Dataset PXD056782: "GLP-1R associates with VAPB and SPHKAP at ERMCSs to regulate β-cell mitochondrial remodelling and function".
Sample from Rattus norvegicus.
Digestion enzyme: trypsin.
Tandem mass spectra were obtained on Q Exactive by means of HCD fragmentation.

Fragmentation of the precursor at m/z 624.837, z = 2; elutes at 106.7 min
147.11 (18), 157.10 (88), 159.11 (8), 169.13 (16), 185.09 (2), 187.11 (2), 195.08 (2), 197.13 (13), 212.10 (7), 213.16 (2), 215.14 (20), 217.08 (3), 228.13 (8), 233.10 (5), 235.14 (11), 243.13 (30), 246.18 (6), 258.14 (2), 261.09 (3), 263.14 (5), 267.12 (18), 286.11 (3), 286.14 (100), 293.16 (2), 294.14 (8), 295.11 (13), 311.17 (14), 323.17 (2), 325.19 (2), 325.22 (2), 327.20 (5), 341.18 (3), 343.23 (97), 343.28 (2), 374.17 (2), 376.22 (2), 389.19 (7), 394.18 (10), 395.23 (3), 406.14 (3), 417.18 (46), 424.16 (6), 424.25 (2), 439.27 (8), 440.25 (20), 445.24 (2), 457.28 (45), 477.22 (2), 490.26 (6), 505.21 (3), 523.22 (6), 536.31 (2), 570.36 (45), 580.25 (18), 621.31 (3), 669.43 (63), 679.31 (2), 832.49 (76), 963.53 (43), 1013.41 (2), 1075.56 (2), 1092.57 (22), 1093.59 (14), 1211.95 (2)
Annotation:
147.11 → y1
246.18 → y2
343.23 → y3
457.28 → y4
570.36 → y5
669.43 → y6
832.49 → y7
963.53 → y8
1092.57 → y9
157.10 → b1
286.14 → b2
417.18 → b3
580.25 → b4
679.31 → b5
325.22 → y3-H2O
439.27 → y4-H2O
440.25 → y4-NH3
258.14 → a2
389.19 → a3
169.13 → int PV-CO
197.13 → int PV
212.10 → int NP
213.16 → int VL
228.13 → int LN
233.10 → int EM-CO
235.14 → int YV-CO
261.09 → int EM
263.14 → int YV
267.12 → int MY-CO
295.11 → int MY
311.17 → int NPV
325.19 → int LNP
327.20 → int VLN
394.18 → int MYV
406.14 → int EMY-H2O
424.16 → int EMY
424.25 → int VLNP
490.26 → int YVLN
523.22 → int EMYV
Possible peptides:
* (carb)-LEMYVLNPVK (prob. 90%)
Modified residues: carbamylation on the N-terminus
Formula: C57H93N13O16S
Bonds covered: 9 of 9
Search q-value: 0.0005
Taxon: Rattus norvegicus
Observed mass: 1247.659 Da